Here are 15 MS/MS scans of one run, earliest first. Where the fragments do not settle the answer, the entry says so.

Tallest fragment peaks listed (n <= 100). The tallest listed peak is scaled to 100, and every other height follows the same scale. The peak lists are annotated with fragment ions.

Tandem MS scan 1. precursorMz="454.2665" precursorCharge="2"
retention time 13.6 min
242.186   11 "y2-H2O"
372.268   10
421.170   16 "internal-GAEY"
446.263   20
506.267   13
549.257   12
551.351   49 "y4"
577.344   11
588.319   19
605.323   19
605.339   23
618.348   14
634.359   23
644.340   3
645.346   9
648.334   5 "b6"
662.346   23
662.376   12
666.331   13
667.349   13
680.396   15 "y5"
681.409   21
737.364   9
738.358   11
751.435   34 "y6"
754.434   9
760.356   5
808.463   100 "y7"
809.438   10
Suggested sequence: VGAEYKIK
Posterior probability: 99%
Modifications: none; Molecular formula: C42H70N10O12; Matched intensity: 44%

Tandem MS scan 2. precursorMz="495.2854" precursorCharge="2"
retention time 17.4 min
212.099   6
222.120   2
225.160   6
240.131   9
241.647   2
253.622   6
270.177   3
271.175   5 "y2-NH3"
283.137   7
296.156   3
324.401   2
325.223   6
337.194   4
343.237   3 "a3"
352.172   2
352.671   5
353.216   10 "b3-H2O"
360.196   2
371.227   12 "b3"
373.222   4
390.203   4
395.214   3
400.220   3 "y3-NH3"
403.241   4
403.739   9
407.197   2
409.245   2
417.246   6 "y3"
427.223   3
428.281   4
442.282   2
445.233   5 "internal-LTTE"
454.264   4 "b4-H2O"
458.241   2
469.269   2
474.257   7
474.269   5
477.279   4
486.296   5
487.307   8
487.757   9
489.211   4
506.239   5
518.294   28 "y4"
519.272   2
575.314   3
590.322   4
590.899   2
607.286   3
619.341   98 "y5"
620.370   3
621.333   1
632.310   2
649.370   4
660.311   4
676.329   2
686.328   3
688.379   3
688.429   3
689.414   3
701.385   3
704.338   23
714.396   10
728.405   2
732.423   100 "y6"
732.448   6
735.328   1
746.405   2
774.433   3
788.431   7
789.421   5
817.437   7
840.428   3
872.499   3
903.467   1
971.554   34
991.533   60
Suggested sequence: EKLTTELR
Posterior probability: 98%
Modifications: none; Molecular formula: C42H76N12O15; Matched intensity: 43%

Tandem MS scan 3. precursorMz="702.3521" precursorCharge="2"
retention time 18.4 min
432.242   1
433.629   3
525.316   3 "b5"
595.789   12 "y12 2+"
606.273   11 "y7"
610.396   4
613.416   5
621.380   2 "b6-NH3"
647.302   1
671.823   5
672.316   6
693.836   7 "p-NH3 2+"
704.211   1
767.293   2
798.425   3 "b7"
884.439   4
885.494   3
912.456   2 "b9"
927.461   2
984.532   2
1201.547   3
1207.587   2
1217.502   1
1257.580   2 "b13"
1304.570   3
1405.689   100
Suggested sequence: GRPTLIC(cam)GGAGC(cam)GK
Posterior probability: 90%
Modifications: carbamidomethylation on C7 and carbamidomethylation on C12; Molecular formula: C56H98N20O18S2; Matched intensity: 22%; Protein: non-specific serine/threonine protein kinase (SAMN05444388_11859, A0A1M5VMB7); Location: 33-46

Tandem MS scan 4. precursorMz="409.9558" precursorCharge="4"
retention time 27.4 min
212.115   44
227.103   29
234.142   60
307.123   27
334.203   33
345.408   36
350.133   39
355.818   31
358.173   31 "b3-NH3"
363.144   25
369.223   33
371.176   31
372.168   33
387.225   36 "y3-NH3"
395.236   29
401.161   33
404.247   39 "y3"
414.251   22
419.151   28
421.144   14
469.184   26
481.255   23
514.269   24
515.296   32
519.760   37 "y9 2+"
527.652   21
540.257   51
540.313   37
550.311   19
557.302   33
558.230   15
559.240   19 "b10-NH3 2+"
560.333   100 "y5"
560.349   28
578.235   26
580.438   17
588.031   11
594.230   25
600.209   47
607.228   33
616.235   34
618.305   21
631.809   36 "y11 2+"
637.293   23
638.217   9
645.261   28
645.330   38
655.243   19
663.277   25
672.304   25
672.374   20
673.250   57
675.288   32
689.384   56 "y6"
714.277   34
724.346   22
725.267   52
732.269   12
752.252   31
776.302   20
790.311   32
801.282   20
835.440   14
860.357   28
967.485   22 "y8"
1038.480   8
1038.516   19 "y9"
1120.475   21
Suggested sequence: INFSHADYEGVKEK
Posterior probability: 90%
Modifications: none; Molecular formula: C73H109N19O24; Matched intensity: 19%

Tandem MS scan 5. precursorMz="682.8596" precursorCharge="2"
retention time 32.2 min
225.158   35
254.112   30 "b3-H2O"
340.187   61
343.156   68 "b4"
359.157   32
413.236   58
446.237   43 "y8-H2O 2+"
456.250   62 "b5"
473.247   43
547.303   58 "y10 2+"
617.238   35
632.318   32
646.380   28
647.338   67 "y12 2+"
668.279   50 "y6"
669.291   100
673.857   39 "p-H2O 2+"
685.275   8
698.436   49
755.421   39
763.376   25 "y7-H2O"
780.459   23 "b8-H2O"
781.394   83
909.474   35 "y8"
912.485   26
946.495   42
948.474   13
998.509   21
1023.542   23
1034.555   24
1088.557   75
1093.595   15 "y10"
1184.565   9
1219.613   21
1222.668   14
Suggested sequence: AAEALKLTSSDMK
Posterior probability: 90%
Modifications: none; Molecular formula: C57H101N15O21S; Matched intensity: 37%; Protein: Acetyl-coenzyme A carboxylase carboxyl transferase subunit alpha (accA, A5FNY7); Location: 243-255

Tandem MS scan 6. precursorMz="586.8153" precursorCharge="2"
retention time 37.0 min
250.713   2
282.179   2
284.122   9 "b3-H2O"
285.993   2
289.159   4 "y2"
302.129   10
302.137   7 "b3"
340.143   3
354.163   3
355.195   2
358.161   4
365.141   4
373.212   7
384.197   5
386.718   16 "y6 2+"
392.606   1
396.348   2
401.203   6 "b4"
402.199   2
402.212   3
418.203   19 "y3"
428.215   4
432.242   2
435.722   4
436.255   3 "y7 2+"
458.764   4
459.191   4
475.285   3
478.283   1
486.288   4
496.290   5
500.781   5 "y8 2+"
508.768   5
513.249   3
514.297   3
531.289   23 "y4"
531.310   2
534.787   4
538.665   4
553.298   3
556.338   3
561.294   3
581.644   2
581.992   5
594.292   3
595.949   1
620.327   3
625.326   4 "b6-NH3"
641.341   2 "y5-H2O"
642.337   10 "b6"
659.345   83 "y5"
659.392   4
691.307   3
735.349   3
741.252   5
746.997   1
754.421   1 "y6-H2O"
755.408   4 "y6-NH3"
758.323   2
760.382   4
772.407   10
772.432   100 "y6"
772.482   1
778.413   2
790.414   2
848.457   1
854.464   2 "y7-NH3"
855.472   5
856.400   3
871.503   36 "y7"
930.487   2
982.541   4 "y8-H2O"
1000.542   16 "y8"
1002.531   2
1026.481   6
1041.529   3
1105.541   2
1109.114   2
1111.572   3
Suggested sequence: ATEVIQLENR
Posterior probability: 99%
Modifications: none; Molecular formula: C49H85N15O18; Matched intensity: 64%; Protein: GspD-like type II secretion system secretin protein (Fjoh_0618, A5FMB4); Location: 327-336

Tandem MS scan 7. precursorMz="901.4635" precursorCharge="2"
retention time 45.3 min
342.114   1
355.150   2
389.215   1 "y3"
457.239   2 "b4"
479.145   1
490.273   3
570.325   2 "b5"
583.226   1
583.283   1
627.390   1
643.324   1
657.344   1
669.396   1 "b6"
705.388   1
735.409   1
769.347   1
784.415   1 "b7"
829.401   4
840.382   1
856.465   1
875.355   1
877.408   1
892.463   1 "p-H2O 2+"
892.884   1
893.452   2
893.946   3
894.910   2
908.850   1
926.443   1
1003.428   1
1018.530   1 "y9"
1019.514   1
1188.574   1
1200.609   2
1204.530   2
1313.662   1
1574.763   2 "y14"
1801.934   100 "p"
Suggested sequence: KVNDIVDAENTLTNQK
Posterior probability: 90%
Modifications: none; Molecular formula: C75H128N22O29; Matched intensity: 72%; Protein: DUF4349 domain-containing protein (SAMN05444388_106126, A0A1M5PZ64); Location: 194-209

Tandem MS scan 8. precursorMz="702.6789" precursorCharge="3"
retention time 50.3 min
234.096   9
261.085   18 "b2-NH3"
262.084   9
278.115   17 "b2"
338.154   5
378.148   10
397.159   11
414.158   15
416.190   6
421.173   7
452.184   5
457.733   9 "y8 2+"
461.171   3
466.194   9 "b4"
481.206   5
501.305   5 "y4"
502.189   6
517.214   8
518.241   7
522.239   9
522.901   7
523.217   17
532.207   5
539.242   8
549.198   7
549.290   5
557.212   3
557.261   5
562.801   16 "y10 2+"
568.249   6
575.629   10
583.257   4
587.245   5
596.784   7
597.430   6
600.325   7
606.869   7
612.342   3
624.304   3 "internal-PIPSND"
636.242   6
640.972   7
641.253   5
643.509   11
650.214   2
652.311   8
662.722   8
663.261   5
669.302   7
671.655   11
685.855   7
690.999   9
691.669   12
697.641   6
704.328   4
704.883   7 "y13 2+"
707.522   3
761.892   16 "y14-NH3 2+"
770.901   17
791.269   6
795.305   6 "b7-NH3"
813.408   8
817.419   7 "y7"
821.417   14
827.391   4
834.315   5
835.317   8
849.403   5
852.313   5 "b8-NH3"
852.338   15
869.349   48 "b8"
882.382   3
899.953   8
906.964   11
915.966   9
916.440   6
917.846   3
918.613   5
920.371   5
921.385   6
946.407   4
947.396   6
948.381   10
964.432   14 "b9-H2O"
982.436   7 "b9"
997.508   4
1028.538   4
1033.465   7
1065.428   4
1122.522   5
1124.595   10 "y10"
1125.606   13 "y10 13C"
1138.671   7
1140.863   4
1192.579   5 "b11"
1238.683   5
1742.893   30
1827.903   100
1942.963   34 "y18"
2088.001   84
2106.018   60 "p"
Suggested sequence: YNSTTMNGLPIPSNDPEKK
Posterior probability: 99%
Modifications: none; Molecular formula: C90H144N24O32S; Matched intensity: 29%; Protein: TonB-dependent receptor (Fjoh_0545, A5FMJ2); Location: 181-199

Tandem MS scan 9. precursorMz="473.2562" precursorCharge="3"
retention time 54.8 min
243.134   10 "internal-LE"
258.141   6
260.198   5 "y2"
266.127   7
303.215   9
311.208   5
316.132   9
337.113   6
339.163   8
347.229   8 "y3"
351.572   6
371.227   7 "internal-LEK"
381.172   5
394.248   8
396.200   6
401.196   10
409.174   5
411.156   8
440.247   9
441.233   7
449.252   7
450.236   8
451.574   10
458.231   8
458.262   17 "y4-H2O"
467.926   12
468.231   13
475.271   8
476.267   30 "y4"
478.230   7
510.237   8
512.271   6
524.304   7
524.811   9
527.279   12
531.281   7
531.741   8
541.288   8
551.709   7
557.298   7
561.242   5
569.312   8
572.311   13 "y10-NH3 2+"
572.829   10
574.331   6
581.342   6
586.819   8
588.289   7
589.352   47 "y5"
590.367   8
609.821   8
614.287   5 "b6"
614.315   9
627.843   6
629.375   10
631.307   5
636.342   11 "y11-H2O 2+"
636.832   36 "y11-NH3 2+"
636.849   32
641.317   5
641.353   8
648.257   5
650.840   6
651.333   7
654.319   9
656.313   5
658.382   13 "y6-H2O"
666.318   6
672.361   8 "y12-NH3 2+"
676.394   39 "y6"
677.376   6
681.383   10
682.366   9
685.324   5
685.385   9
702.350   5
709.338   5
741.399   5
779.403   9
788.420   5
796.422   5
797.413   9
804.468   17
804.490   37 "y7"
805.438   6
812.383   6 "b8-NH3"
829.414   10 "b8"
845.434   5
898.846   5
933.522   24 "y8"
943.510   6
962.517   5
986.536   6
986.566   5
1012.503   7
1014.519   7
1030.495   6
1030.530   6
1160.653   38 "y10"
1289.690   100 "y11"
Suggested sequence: GAENLEKSLESLK
Posterior probability: 99%
Modifications: none; Molecular formula: C60H104N16O23; Matched intensity: 43%

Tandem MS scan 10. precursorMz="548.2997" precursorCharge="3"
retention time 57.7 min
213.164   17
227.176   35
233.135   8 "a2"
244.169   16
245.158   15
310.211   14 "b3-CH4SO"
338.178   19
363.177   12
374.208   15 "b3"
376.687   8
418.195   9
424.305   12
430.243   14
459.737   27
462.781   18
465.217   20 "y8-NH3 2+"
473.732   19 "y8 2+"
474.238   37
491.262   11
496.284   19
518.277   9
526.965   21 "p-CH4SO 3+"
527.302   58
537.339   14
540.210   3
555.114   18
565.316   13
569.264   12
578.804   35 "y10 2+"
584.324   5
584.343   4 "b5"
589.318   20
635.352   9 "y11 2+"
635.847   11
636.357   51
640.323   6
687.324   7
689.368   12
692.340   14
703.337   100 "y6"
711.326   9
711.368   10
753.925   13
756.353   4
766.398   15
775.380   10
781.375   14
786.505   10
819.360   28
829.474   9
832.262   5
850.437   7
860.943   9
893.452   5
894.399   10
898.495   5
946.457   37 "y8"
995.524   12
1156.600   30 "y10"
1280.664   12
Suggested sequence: M(ox)LIIPIKDGENIDR
Posterior probability: 90%
Modifications: oxidation on M1; Molecular formula: C71H123N19O23S; Matched intensity: 30%; Protein: Small ribosomal subunit protein bS21 (rpsU, A5FIL0); Location: 1-14

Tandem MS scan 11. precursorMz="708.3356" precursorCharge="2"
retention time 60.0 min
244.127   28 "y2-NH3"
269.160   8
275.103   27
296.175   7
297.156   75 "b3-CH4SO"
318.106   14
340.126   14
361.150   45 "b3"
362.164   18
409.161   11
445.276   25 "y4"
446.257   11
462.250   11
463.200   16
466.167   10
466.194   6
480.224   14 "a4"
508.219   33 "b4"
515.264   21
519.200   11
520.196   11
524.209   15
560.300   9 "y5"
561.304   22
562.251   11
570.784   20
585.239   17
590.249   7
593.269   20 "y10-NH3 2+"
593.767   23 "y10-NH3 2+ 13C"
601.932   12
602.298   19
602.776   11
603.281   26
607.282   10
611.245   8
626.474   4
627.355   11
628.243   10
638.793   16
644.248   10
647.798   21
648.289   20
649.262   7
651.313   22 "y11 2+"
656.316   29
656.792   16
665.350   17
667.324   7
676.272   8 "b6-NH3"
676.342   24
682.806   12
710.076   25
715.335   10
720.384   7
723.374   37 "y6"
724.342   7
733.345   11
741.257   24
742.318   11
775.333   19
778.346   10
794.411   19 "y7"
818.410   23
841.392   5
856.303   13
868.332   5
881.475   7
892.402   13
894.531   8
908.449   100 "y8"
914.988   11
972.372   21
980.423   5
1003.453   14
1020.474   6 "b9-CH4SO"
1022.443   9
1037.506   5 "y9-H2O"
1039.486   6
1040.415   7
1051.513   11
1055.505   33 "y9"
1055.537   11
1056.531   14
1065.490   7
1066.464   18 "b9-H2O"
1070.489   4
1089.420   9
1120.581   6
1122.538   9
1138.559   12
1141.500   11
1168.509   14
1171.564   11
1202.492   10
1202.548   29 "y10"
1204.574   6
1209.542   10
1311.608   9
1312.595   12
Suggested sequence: NVM(ox)FNAYDIANK
Posterior probability: 99%
Modifications: oxidation on M3; Molecular formula: C62H94N16O20S; Matched intensity: 35%; Protein: Susd and RagB outer membrane lipoprotein (SAMN05444388_10227, A0A1M5IBB6); Location: 114-125

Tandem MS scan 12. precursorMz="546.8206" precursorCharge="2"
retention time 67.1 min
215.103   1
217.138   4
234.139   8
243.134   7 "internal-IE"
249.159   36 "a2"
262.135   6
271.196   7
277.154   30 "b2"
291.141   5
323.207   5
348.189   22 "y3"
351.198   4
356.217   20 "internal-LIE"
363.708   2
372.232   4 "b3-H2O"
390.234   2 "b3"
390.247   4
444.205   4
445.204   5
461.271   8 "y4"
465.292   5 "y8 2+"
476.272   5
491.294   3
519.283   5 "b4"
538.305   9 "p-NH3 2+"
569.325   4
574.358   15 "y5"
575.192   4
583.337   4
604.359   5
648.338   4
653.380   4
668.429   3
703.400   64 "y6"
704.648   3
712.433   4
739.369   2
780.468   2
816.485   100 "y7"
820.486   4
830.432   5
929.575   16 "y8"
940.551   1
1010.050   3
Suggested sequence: YLIELINSK
Posterior probability: 99%
Modifications: none; Molecular formula: C51H85N11O15; Matched intensity: 75%; Protein: DNA-directed RNA polymerase subunit beta (rpoB, A5FIJ3); Location: 391-399

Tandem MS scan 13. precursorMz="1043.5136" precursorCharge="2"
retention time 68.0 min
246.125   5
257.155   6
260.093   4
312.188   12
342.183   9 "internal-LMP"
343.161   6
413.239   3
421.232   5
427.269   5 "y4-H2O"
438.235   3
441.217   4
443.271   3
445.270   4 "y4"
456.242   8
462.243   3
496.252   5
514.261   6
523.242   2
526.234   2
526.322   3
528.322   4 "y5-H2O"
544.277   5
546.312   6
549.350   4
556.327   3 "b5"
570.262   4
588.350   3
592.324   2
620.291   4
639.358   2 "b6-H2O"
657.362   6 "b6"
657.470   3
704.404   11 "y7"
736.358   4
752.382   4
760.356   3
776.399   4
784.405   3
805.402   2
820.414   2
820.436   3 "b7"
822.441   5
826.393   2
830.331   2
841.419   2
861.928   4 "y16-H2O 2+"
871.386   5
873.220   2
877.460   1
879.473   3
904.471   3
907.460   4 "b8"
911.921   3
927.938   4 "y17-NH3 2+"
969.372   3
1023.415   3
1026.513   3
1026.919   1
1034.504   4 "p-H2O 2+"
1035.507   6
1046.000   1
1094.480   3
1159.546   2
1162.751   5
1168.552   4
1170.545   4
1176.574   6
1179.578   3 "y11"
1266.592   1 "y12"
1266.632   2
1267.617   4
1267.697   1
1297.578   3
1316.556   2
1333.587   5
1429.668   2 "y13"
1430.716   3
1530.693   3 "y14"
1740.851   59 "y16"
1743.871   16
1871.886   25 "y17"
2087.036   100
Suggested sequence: TLMPLTYSC(cam)DTVGTTGLQK
Posterior probability: 90%
Modifications: carbamidomethylation on C9; Molecular formula: C89H148N22O31S2; Matched intensity: 31%; Protein: Peptidoglycan-binding domain 1 protein (Fjoh_3167, A5FF42); Location: 170-188

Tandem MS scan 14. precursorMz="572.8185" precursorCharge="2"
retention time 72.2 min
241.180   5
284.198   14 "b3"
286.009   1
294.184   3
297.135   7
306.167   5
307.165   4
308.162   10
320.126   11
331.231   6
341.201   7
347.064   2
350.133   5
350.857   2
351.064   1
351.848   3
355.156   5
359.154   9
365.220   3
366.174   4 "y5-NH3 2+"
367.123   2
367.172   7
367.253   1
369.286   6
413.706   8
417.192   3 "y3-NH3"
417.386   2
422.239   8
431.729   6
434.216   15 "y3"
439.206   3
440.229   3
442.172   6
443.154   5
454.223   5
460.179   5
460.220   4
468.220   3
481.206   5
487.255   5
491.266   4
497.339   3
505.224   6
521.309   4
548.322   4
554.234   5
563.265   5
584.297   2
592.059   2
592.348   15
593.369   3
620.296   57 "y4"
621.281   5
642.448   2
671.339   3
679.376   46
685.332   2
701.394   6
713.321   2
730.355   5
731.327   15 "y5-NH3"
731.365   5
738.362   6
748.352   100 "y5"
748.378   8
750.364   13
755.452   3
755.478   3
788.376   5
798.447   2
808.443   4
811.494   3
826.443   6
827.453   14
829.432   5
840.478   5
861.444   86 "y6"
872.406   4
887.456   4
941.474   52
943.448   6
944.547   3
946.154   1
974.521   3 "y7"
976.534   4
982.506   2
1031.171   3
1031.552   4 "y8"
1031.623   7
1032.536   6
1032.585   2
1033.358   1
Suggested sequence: LGLIQWQMR
Posterior probability: 99%
Modifications: none; Molecular formula: C52H85N15O12S; Matched intensity: 39%
Probable second peptide in the scan: GFDFSAVGAFK, charge 2, m/z 573.28; its peaks: b3 320.126, y3 365.220, y4 422.239, y5 521.309, y6 592.348, y7 679.376, y8 826.443, y9 941.474

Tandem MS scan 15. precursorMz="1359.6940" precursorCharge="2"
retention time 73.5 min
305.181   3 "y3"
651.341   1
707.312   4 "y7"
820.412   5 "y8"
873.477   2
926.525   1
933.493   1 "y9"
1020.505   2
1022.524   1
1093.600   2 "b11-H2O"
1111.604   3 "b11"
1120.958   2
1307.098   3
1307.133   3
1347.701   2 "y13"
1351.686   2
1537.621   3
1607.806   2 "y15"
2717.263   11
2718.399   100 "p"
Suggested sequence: ILSNGNNLVSVPYQTNALIEADSTGK
Posterior probability: 60%

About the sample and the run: Sample: Flavobacterium johnsoniae. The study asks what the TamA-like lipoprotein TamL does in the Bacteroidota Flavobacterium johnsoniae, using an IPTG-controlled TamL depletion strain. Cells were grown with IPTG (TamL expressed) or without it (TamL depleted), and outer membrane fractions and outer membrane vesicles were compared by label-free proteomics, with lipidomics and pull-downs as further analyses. Enzyme: trypsin. Spectra were acquired on timsTOF Pro.